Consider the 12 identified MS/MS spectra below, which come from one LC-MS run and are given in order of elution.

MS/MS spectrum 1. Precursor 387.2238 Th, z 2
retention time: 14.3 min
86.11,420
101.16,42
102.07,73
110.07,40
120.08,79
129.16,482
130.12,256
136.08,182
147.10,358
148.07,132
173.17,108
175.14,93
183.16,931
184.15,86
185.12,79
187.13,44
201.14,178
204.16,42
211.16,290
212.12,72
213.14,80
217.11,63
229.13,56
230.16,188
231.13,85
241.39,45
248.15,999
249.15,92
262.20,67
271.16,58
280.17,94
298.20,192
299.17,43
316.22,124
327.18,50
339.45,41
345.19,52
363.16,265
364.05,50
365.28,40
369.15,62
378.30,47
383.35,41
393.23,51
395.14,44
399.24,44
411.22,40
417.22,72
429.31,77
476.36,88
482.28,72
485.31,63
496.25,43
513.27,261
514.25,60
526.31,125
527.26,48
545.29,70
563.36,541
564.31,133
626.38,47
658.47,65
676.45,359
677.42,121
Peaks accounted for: y_1 147.10, y_2 248.15, y_3 363.16, y_4 476.36, y_5 563.36, y_6 676.45, b_2 211.16, b_3 298.20, b_4 411.22, b_5 526.31, y_1-H2O 129.16, y_2-H2O 230.16, y_3-H2O 345.19, y_5-H2O 545.29, y_6-H2O 658.47, b_3-H2O 280.17, b_4-H2O 393.23, a_2 183.16, immonium L/I 86.11, y_3 M+1 364.05, b_5 M+1 527.26, y_5 M+1 564.31, y_6 M+1 677.42
What it could be:
  PLSIDTK, 0.99

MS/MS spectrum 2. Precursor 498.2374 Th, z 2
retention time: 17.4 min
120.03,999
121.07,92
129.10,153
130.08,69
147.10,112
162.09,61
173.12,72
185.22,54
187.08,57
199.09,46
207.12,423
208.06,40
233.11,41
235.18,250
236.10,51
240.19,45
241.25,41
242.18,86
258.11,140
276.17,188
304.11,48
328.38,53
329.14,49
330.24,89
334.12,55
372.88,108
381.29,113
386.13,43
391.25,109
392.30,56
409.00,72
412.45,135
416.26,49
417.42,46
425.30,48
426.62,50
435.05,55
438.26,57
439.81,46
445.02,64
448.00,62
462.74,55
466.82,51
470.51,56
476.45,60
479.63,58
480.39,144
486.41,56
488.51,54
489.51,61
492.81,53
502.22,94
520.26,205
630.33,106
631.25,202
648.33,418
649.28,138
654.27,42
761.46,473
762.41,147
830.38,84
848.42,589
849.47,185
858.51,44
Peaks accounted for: y_1 147.10, y_2 276.17, y_3 391.25, y_4 520.26, y_5 648.33, y_6 761.46, y_6++ 381.29, y_7 848.42, b_2 235.18, y_1-H2O 129.10, y_2-H2O 258.11, y_4-H2O 502.22, y_5-H2O 630.33, y_5-NH3 631.25, y_7-H2O 830.38, b_3-H2O 330.24, a_2 207.12, y_5 M+1 649.28, y_6 M+1 762.41
What it could be:
  FSIQQ(+0.98)DEK, 0.95

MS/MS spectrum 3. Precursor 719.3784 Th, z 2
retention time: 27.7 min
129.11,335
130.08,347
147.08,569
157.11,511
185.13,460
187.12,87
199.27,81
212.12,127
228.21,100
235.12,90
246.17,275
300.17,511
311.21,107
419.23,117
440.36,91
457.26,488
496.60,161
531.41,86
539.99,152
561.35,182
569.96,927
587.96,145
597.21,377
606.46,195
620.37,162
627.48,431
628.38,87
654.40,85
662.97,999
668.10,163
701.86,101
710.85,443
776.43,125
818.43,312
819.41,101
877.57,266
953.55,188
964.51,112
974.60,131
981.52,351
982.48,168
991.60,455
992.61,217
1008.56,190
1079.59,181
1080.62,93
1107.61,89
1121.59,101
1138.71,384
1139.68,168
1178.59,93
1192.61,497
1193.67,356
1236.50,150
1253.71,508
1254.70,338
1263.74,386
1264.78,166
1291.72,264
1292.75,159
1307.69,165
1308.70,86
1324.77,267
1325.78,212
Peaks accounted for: y_1 147.08, y_2 246.17, y_4 457.26, y_5 620.37, y_6 776.43, y_7 877.57, y_8 991.60, y_8++ 496.60, y_9 1138.71, y_9++ 569.96, y_10 1253.71, y_10++ 627.48, y_11 1324.77, y_11++ 662.97, b_2 185.13, b_3 300.17, b_5 561.35, b_7 818.43, b_8 981.52, b_9++ 539.99, b_10 1192.61, b_11 1291.72, y_1-H2O 129.11, y_1-NH3 130.08, y_2-H2O 228.21, y_4-NH3 440.36, y_9-NH3 1121.59, y_11-NH3 1307.69, b_8-NH3 964.51, a_2 157.11, a_4 419.23, a_8 953.55, p-H2O++ 710.85, b_7 M+1 819.41, b_8 M+1 982.48, y_8 M+1 992.61, y_9 M+1 1139.68, b_10 M+1 1193.67, y_10 M+1 1254.70, b_11 M+1 1292.75, y_11-NH3 M+1 1308.70, y_11 M+1 1325.78
What it could be:
  IADFNTRYPNVK, 0.99

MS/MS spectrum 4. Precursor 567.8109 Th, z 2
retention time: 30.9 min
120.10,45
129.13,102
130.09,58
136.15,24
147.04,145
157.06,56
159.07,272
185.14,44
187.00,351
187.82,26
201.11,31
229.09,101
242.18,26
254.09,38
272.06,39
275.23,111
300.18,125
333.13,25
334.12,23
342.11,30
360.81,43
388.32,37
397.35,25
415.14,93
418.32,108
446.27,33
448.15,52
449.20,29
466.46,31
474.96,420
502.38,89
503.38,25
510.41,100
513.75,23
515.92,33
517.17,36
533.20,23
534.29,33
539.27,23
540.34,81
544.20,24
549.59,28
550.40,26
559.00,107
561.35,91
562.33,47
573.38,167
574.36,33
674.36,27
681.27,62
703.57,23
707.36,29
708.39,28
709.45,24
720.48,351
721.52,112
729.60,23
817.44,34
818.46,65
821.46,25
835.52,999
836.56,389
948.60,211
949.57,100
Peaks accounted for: y_1 147.04, y_2 275.23, y_3 388.32, y_4 502.38, y_5 573.38, y_6 720.48, y_6++ 360.81, y_7 835.52, y_7++ 418.32, y_8 948.60, y_8++ 474.96, y_9++ 510.41, b_2 187.00, b_3 300.18, b_4 415.14, y_1-H2O 129.13, y_7-H2O 817.44, y_7-NH3 818.46, b_5-H2O 544.20, a_2 159.07, a_5 534.29, p-H2O++ 559.00, immonium F 120.10, y_4 M+1 503.38, y_5 M+1 574.36, y_6 M+1 721.52, y_7 M+1 836.56, y_8 M+1 949.57
What it could be:
  DAIDFANLKK, 0.99

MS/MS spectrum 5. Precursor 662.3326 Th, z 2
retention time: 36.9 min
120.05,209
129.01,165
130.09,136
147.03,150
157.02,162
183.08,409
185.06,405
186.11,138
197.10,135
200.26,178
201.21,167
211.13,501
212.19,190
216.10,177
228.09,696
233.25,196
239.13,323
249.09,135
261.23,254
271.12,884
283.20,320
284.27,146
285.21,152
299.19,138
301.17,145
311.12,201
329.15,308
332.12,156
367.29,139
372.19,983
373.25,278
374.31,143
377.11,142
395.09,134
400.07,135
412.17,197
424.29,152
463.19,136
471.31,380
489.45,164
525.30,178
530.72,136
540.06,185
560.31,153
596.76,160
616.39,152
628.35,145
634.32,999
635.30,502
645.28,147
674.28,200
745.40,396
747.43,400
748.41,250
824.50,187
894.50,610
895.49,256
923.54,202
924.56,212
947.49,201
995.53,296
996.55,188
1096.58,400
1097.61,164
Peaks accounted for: y_2 271.12, y_3 372.19, y_4 471.31, y_5 634.32, y_6 747.43, y_7 894.50, y_8 995.53, y_9 1096.58, b_2 228.09, b_3 329.15, b_2-NH3 211.13, b_3-H2O 311.12, b_4-H2O 412.17, b_5-NH3 560.31, a_2 200.26, a_3 301.17, a_8 924.56, immonium F 120.05, y_3 M+1 373.25, y_5 M+1 635.30, y_6 M+1 748.41, y_7 M+1 895.49, y_8 M+1 996.55, y_9 M+1 1097.61
What it could be:
  LNTTFIYVTHD, 0.99

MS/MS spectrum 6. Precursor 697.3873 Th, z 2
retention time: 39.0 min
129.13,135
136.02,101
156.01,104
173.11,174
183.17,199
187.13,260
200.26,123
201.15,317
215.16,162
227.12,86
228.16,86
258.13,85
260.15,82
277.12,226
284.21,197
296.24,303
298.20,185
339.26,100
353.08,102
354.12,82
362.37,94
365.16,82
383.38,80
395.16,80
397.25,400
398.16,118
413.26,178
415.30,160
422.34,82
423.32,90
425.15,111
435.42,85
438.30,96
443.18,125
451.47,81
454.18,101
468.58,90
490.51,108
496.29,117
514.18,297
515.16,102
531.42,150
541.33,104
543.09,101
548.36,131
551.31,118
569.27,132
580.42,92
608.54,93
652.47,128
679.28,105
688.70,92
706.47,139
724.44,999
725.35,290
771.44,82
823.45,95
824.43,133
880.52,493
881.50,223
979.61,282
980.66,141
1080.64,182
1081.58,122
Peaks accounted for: y_1 156.01, y_2 227.12, y_3 284.21, y_4 413.26, y_5 514.18, y_7 724.44, y_8 823.45, y_9 880.52, y_10 979.61, y_10++ 490.51, y_11 1080.64, b_2 201.15, b_4 415.30, y_4-H2O 395.16, b_2-H2O 183.17, b_3-H2O 296.24, b_4-H2O 397.25, b_7-H2O 652.47, a_2 173.11, y_5-H2O or b_5-H2O 496.29, p-H2O++ 688.70, b_4-H2O M+1 398.16, y_5 M+1 515.16, y_7 M+1 725.35, y_9 M+1 881.50, y_10 M+1 980.66, y_11 M+1 1081.58
What it could be:
  VTLTVGVPLTEGAH, 0.99

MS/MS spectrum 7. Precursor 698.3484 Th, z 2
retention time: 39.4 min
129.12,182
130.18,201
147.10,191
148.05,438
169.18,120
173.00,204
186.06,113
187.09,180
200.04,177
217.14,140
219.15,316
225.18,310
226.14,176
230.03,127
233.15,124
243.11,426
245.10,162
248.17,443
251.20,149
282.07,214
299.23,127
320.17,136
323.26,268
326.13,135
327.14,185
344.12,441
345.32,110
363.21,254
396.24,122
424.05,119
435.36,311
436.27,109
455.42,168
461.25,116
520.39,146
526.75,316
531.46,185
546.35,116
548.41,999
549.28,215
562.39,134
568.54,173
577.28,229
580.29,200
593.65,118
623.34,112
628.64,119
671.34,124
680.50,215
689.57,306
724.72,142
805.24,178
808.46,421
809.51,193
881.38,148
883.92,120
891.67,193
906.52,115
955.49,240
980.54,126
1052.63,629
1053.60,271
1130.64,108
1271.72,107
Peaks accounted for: y_1 147.10, y_2 248.17, y_3 363.21, y_5 623.34, y_7 808.46, y_8 955.49, y_9 1052.63, y_9++ 526.75, y_10++ 577.28, b_2 243.11, b_3 344.12, y_1-H2O 129.12, b_2-H2O 225.18, b_3-H2O 326.13, b_3-NH3 327.14, p-H2O++ 689.57, y_7 M+1 809.51, y_9 M+1 1053.60
What it could be:
  QNTPFGQFIN(+0.98)TK, 0.99

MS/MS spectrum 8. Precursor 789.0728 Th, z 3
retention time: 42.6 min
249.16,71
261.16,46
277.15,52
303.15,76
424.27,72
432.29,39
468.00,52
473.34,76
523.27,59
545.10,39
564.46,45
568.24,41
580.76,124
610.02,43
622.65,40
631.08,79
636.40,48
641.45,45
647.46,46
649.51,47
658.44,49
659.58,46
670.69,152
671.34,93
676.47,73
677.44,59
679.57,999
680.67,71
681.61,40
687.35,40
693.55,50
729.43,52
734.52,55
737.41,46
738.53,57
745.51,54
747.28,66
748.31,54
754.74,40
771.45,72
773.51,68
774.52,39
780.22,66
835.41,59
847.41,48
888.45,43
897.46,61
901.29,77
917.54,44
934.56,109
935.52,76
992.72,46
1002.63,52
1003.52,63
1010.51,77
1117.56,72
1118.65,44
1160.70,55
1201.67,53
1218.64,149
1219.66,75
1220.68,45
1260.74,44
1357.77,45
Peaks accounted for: y_3 303.15, y_5 473.34, y_8 773.51, y_10 1002.63, y_11 1117.56, y_12 1218.64, y_12++ 610.02, b_2 277.15, b_6 636.40, b_10 934.56, a_2 249.16, y_8 M+1 774.52, b_10 M+1 935.52, y_11 M+1 1118.65, y_12 M+1 1219.66
What it could be:
  LYTSNGGAVALVTDNDSNVGIGVK isolated at M+1, 0.90
  LYTSN(+0.98)GGAVALVTDNDSNVGIGVK, 0.05
A deamidated peptide is hard to tell from a heavier isotope of the unmodified one.

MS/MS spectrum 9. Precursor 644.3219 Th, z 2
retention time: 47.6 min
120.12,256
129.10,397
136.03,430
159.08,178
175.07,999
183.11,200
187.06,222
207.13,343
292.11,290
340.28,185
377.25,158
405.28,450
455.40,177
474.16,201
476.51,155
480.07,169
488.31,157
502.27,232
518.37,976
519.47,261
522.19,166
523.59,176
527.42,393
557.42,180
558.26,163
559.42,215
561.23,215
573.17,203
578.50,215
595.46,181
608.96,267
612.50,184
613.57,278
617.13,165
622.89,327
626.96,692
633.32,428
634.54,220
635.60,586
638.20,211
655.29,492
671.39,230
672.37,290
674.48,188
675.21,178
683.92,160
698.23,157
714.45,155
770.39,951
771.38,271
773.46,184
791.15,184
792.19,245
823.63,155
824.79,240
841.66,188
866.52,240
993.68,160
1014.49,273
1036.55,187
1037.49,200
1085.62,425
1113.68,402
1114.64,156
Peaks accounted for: y_1 175.07, y_5 655.29, y_6 770.39, y_9++ 527.42, y_10++ 608.96, b_3 292.11, b_6 633.32, b_9 1014.49, b_10 1113.68, y_9-NH3 1036.55, a_2 207.13, a_4 377.25, y_3 or b_4 405.28, y_4 or b_5 518.37, p-H2O++ 635.60, immonium Y 136.03, y_6 M+1 771.38, b_10 M+1 1114.64
What it could be:
  AYGIIDDIMVR + a sodium ion in place of a proton (+21.982 Da) (site open), 0.90

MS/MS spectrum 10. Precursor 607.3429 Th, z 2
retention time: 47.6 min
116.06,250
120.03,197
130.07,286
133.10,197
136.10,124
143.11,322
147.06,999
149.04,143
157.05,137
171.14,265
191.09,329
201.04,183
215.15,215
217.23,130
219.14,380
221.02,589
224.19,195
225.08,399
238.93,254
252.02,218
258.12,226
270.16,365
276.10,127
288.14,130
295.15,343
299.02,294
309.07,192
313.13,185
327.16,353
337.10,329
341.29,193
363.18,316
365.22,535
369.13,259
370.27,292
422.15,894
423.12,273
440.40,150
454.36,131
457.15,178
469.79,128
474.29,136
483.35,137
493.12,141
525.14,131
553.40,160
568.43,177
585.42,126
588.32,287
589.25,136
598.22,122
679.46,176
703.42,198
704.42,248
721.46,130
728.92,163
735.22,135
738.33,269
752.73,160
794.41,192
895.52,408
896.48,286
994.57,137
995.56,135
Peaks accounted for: y_1 147.06, y_2 276.10, y_3 363.18, b_2 171.14, b_3 270.16, b_4 369.13, b_5 440.40, b_6 553.40, b_8 738.33, y_1-NH3 130.07, y_2-H2O 258.12, b_8-NH3 721.46, a_2 143.11, a_4 341.29, p-H2O++ 598.22
What it could be:
  GLVVALNAISEQ, 0.99

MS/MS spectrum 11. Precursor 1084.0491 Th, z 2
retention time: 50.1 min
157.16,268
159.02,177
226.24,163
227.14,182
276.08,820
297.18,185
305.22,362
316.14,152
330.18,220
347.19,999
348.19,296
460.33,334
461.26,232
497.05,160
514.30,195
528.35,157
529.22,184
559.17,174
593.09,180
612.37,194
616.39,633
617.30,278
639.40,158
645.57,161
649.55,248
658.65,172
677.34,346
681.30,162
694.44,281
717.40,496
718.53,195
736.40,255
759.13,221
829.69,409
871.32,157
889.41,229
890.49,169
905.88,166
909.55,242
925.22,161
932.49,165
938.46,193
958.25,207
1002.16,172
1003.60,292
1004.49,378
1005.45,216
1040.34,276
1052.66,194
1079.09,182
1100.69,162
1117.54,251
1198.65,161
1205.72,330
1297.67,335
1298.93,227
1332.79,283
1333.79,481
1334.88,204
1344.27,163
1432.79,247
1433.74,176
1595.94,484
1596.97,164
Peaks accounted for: y_3 305.22, y_6 616.39, y_7 717.40, y_9 889.41, y_10 1004.49, y_11 1117.54, y_13 1332.79, b_2 276.08, b_3 347.19, b_4 460.33, b_6 736.40, b_3-NH3 330.18, b_13-H2O 1432.79, y_6 M+1 617.30, y_7 M+1 718.53, y_10 M+1 1005.45
What it could be:
  FQALLYVQSIN(+0.98)GDTPDVASK, 0.95

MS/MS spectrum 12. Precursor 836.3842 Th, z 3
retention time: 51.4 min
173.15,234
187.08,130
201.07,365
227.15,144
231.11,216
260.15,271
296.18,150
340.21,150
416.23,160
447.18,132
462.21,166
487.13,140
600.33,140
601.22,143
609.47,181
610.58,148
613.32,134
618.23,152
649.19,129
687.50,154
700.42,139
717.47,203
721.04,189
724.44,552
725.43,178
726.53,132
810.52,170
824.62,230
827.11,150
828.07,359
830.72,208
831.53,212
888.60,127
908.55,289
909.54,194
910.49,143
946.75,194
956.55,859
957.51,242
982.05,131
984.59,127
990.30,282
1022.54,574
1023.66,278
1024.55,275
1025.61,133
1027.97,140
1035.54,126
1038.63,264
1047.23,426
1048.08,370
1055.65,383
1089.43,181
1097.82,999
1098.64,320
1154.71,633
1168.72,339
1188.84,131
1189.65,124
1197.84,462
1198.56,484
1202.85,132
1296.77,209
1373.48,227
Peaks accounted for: y_2 260.15, y_4 462.21, y_6 724.44, y_8 908.55, y_9 1022.54, y_17++ 946.75, y_18++ 990.30, y_19++ 1047.23, y_20++ 1097.82, y_22++ 1197.84, b_2 201.07, b_12++ 618.23, b_3-H2O 296.18, b_16-H2O++ 827.11, a_2 173.15, y_5 or b_12-H2O++ 609.47, p-H2O+++ 830.72, y_6 M+1 725.43, y_8 M+1 909.54
What it could be:
  ISLTNSDMNSDGDINALDFAMLK with a sodium ion in place of a proton (+21.982 Da) (unlocalised), 0.90

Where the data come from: Sample details: organism: Ruminiclostridium cellulolyticum + Desulfovibrio vulgaris + Methanospirillum hungatei + Methanosaeta concilii; strain: H10 + Hildenborough + JF-1 + GP6; material: cells (quad-culture cell pellet); medium: modified VM medium with 10 g/L cellulose. Enzyme: trypsin. Measured on LTQ Orbitrap Elite (HCD). MS2 resolution: low (0.5 m/z tolerance).